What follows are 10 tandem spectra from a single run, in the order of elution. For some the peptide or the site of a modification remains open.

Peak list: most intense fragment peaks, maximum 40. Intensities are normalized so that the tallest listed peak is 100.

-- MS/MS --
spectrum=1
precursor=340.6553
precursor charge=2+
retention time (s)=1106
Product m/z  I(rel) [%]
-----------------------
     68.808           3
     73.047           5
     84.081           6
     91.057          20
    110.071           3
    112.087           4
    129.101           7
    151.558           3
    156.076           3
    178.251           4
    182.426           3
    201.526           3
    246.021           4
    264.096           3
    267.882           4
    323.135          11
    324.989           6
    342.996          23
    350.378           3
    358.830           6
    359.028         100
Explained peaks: nothing assigned
Rank 1: not identified

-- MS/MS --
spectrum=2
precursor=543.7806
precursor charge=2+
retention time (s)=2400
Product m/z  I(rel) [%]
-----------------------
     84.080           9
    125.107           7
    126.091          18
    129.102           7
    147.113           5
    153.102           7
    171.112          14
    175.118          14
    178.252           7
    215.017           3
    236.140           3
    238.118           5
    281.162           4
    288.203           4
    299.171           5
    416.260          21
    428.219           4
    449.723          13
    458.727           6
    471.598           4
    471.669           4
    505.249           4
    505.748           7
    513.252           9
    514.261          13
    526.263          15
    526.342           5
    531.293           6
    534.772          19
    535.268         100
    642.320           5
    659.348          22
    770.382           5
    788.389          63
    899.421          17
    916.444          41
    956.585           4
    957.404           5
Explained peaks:
84.080,K-NH3 immonium
171.112,b1
175.118,y1
281.162,b2-H2O
288.203,y2
299.171,b2
416.260,y3
428.219,b3
449.723,y7-H2O++
458.727,y7++
514.261,y4-NH3
531.293,y4
534.772,precursor-H2O++
535.268,precursor-NH3++
642.320,y5-NH3
659.348,y5
770.382,y6-H2O
788.389,y6
899.421,y7-NH3
916.444,y7
Rank 1: (+42.01)-KQEQDQIR
Confidence: good, 90%
Not ruled out: none
Bond coverage: 7 of 7
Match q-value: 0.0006

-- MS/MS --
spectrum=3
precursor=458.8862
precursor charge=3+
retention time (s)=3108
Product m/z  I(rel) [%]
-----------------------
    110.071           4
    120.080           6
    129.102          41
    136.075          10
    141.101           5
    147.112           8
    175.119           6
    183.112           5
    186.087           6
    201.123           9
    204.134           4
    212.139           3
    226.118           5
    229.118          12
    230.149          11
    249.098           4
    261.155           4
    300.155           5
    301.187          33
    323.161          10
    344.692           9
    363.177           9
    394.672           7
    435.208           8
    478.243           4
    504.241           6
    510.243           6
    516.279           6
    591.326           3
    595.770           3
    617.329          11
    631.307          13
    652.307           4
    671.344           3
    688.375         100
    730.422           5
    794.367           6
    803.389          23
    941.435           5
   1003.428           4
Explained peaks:
110.071,H immonium
120.080,F immonium
129.102,y1-H2O
136.075,Y immonium
141.101,a2
147.112,y1
204.134,y2
301.187,y3
363.177,internal PQH
435.208,y11+++
510.243,internal PQHF
516.279,y5
631.307,y6
652.307,y11++
794.367,y7
941.435,y8
Rank 1: APQHFYN(+0.98)SQPGK
Confidence: firm, 98%
Not ruled out: none
Bond coverage: 8 of 11
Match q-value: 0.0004

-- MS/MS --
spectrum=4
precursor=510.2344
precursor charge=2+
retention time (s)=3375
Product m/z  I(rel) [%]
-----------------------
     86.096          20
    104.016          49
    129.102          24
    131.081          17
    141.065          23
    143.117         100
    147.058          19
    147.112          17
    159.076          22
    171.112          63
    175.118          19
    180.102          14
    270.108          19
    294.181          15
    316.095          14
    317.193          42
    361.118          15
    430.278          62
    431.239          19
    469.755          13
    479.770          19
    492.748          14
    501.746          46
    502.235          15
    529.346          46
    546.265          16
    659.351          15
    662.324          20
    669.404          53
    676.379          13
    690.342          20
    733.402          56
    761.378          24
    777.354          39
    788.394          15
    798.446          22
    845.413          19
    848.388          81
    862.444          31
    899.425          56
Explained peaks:
86.096,L/I immonium
129.102,y1-H2O
147.058,a1
147.112,y1
294.181,y2
361.118,b3
431.239,y3
546.265,y4
659.351,y5
788.394,y6
845.413,y7
Rank 1: C[+71.0371]GEIDHFK
Confidence: good, 90%
Not ruled out: none

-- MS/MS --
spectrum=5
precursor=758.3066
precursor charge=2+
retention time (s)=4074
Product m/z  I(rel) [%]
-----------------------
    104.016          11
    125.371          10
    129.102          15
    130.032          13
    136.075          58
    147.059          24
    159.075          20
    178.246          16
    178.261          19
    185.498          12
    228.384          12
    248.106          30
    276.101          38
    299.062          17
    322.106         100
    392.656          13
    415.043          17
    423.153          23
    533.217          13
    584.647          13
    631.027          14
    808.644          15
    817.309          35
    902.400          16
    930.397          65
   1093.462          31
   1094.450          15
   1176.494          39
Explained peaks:
136.075,Y immonium
159.075,a2
248.106,internal TC[+71.0371]-CO
276.101,internal TC[+71.0371]
322.106,y2
423.153,y3
817.309,b7
902.400,a8
930.397,b8
1093.462,b9
1176.494,b10-H2O
Rank 1: ADYESHNLYTC[+71.0371]E
Confidence: fair, 80%
Not ruled out: none

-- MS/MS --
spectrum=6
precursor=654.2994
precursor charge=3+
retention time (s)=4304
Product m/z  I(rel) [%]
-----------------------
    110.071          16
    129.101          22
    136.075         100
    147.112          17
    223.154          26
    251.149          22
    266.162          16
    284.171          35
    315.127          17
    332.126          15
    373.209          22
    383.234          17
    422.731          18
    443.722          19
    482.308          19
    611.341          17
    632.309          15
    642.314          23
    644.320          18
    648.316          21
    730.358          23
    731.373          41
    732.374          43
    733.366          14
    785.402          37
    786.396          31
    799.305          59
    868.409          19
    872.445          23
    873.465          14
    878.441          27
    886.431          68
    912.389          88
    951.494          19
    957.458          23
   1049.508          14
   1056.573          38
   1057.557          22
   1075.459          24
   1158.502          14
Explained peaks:
110.071,H immonium
129.101,y1-H2O
136.075,Y immonium
147.112,y1
266.162,y2-H2O
284.171,y2
332.126,b3
383.234,y3
443.722,y7++
482.308,y4
611.341,y5
785.402,y6
799.305,b7
886.431,y7
912.389,b8
1049.508,y8
1075.459,b9
1158.502,b10-H2O
Rank 1: AD[-18.0106]YESHNLYTC[+71.0371]EVVHK
Confidence: speculative, 25%
Not ruled out: ADYE[-18.0106]SHNLYTC[+71.0371]EVVHK [speculative, 10%]; ADYES[-18.0106]HNLYTC[+71.0371]EVVHK [speculative, 5%]
Localization is not certain.

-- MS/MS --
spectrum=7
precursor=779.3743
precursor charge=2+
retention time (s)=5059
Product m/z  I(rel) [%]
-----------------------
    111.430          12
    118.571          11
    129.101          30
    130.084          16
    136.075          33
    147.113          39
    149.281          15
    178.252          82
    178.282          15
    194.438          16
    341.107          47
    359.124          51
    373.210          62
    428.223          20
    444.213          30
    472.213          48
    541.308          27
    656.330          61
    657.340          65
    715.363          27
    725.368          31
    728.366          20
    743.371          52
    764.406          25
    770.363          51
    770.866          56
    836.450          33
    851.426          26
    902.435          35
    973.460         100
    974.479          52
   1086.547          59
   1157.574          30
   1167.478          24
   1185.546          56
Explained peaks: nothing assigned
Rank 1: unknown

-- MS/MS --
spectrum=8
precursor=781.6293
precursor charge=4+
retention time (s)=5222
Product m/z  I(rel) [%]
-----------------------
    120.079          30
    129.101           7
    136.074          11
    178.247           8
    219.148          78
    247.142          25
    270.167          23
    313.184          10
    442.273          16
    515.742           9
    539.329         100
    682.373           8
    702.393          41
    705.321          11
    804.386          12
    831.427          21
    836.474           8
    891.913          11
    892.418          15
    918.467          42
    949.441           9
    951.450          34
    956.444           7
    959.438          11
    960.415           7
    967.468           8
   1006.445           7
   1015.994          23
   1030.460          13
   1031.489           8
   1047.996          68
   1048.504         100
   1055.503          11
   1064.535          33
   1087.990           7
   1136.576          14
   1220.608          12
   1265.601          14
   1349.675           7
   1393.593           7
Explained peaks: nothing assigned
Rank 1: none found

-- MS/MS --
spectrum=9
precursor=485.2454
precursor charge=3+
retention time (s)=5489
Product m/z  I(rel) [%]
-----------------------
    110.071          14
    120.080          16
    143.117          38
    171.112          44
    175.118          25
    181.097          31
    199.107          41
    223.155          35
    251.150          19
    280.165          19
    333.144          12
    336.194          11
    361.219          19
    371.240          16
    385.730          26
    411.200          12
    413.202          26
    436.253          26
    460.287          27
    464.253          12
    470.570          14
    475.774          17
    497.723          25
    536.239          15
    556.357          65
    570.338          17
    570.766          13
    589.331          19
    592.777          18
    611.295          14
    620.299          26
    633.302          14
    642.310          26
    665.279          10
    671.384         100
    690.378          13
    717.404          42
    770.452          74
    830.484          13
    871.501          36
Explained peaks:
143.117,a2
171.112,b2
175.118,y1
361.219,y3
460.287,y4
536.239,y9++
589.331,y5
592.777,y10++
633.302,y11-H2O++
642.310,y11++
665.279,b6
690.378,y6
Rank 1: GIVLDEVTEVSVR plus a calcium ion in place of two protons (+37.947 Da), site not determined
Confidence: good, 90%
Not ruled out: none

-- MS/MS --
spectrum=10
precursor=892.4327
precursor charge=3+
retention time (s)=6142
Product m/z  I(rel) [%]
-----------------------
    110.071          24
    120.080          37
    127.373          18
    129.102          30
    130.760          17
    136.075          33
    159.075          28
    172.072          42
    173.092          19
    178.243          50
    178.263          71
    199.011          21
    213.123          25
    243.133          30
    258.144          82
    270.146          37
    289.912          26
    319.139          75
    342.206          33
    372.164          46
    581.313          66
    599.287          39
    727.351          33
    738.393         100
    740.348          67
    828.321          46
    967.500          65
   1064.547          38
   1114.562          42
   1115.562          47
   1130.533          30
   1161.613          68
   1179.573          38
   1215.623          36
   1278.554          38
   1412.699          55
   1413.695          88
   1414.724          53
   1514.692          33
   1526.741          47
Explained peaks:
110.071,H immonium
120.080,F immonium
129.102,y1-H2O
136.075,Y immonium
172.072,b2
319.139,b3
581.313,y10++
740.348,y6
967.500,y8
1064.547,y9
1161.613,y10
Rank 1: GNFVNNEIHYYYPPVKPQGC[+71.0371]HK
Confidence: good, 90%
Not ruled out: none

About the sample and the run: Digestion of the proteins employed trypsin. MS2 fragmentation method: HCD.